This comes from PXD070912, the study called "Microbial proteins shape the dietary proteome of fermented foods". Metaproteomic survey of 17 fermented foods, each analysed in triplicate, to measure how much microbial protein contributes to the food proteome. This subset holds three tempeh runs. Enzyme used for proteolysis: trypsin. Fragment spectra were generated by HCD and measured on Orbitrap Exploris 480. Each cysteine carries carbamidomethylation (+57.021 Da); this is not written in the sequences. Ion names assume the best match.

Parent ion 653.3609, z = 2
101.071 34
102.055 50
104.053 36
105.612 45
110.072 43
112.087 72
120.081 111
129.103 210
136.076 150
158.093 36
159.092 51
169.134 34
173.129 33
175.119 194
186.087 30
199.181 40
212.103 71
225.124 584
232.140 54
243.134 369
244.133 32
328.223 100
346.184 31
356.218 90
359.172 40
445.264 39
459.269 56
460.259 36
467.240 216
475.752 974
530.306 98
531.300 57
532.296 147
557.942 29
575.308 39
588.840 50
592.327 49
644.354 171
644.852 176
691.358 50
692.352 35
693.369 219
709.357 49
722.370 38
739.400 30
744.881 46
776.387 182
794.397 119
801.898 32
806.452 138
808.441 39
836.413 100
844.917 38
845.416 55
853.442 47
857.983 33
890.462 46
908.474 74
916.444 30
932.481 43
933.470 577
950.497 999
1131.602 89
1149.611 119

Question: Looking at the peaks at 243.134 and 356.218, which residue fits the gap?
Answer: Taking the difference yields 113.084, in agreement with leucine or isoleucine (L/I), residue mass 113.084.

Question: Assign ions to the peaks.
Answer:
mz,ion
175.119,y1 +R
445.264,y4 +GGR
592.327,y5 +F
739.400,y6 +F
853.442,y7 +N
950.497,y8 +P
475.752,y8²⁺
532.296,y9²⁺ +I
588.840,y10²⁺ +L
243.134,b2 +[+42.0106]-SL
356.218,b3 +I
1131.602,b10
158.093,y1-NH3
575.308,y5-NH3
722.370,y6-NH3
836.413,y7-NH3
933.470,y8-NH3
467.240,y8-NH3²⁺
225.124,b2-H2O
102.055,a1
328.223,a3
644.354,parent-H2O²⁺
212.103,int PN
359.172,int PNF
112.087,imm R-NH3
120.081,imm F
644.852,parent-H2O²⁺ isotope

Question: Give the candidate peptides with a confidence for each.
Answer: [+42.0106]-SLIPNFFGGRR
Probability: 99%
Runners-up: none

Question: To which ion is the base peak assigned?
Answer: m/z 950.497 represents y8, namely the last 8 residues (PNFFGGRR), charge 1+.

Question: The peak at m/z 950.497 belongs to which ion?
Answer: m/z 950.497, ion y8, the last 8 residues (PNFFGGRR), charge 1+.

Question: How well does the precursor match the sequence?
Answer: m/z calculated: 653.3568. Resulting error: +6.3 ppm.

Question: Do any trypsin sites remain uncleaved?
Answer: Cleavage was missed after R10, for a total of 1.